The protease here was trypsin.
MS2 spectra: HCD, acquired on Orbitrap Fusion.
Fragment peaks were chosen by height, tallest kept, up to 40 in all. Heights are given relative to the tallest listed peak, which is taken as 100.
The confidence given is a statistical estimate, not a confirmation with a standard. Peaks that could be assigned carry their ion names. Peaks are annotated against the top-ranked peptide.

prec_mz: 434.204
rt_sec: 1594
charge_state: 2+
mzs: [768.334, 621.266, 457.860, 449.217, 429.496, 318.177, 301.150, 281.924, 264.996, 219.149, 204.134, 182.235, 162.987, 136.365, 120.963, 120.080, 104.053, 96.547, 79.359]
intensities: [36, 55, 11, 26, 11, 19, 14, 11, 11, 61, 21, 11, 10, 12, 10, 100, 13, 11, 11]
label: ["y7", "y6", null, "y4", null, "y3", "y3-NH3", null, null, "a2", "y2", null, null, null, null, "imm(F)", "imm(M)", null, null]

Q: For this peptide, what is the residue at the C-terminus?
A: Lysine, symbol K.

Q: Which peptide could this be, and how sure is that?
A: VFGDMNGK (confidence 0.99)

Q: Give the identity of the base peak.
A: The ion observed at m/z 120.080 is imm(F). It represents the immonium ion of phenylalanine.

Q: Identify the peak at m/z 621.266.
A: m/z 621.266 corresponds to y6, i.e. the last 6 residues (GDMNGK), charge 1+.

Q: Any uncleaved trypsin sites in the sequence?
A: No.

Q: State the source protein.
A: Sucrose-phosphate synthase 4 (SPS4, F4JLK2), residues 47 to 54; the same sequence is also encoded elsewhere (other genes: 3).